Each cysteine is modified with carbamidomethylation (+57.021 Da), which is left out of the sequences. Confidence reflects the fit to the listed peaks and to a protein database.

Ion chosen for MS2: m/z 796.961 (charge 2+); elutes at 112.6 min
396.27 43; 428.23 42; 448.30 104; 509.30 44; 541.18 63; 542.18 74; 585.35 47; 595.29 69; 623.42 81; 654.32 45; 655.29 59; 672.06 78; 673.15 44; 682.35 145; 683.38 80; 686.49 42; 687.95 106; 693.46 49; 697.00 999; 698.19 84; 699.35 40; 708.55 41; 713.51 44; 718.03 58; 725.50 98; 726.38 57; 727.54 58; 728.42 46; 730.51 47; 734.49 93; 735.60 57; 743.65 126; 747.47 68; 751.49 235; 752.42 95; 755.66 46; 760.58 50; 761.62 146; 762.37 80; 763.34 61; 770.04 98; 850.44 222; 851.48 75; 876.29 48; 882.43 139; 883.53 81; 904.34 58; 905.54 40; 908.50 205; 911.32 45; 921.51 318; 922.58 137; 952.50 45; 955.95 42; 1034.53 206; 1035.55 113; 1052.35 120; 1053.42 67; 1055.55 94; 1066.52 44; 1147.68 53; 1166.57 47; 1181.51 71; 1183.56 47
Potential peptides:
1. QTSEILAVQNLLQK(+8) - 0.99
Molecular formula: C63[13C]6H121N17[15N]2O23 | Monoisotopic mass: 1591.9025 Da | Explained intensity: 38% | Bonds covered: 9 of 13 | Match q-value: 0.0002 | From protein: Uveal autoantigen with coiled-coil domains and ankyrin repeats (UACA, Q9BZF9) | Position in protein: 1096-1109 | Species: Homo sapiens | Observed mass: 1591.907 Da | Stretches of unproven order: Q1-T2, S3-E4, L12-K14
Peak annotations: 396.27: y3+, 509.30: y4+, 623.42: y5+, 751.49: y6+, 850.44: y7+, 921.51: y8+, 1034.53: y9+, 1147.68: y10+, 682.35: y12++, 734.49: y6-NH3+, 428.23: b4-H2O+, 541.18: b5-H2O+, 542.18: b5-NH3+, 654.32: b6-H2O+, 655.29: b6-NH3+, 725.50: b7-H2O+, 952.50: b9-H2O+, 1066.52: b10-H2O+, 735.60: y6-NH3+ M+1, 752.42: y6+ M+1, 851.48: y7+ M+1, 922.58: y8+ M+1, 1035.55: y9+ M+1

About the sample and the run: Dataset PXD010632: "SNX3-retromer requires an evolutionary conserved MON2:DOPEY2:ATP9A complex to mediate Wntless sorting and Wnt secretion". Sampled organism(s): Homo sapiens. Sample conditions: strain: RPE-1; material: cell lysate; extract: GFP nanotrap immunoprecipitation; silac channels: GFP (light), GFP-SNX3 (medium), GFP-SNX12 (heavy). enzyme=trypsin. Instrument and fragmentation method: LTQ Orbitrap Velos, CID. MS2 resolution: low (0.5 m/z tolerance).